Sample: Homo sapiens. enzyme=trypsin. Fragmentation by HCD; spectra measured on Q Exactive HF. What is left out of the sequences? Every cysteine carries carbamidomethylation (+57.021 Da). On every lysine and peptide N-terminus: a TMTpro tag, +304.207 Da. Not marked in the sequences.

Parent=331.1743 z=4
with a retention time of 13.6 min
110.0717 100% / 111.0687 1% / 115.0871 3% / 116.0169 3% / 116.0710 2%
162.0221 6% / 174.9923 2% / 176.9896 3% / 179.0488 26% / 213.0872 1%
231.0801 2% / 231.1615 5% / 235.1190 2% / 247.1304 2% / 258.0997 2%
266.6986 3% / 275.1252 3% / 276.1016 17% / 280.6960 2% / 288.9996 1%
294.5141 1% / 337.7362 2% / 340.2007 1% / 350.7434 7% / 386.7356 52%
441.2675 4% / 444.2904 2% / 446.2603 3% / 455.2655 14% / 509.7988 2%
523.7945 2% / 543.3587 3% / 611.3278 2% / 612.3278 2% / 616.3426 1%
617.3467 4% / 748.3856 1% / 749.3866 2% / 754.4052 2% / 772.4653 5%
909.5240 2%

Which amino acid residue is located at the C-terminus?
Residue: cysteine (C).

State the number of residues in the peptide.
The peptide is 8 residues long.

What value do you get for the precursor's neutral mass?
Take the m/z, subtract 1.00728, multiply what remains by 4, and you get 1320.668 Da.

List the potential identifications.
RVPDHHPC (firm)

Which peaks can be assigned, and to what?
110.0717 -> imm. H; 179.0488 -> y1; 213.0872 -> int. PD; 231.1615 -> b1(2+); 235.1190 -> int. HP; 247.1304 -> int. HH-CO; 275.1252 -> int. HH; 276.1016 -> y2; 280.6960 -> b2(2+); 386.7356 -> b4(2+); 446.2603 -> b5-H2O(2+); 455.2655 -> b5(2+); 523.7945 -> b6(2+); 543.3587 -> b2-NH3; 772.4653 -> b4; 909.5240 -> b5

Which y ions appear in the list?
y1 and y2.

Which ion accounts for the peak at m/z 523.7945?
Ion b6(2+) is the peak at m/z 523.7945: the first 6 residues (RVPDHH), charge 2+.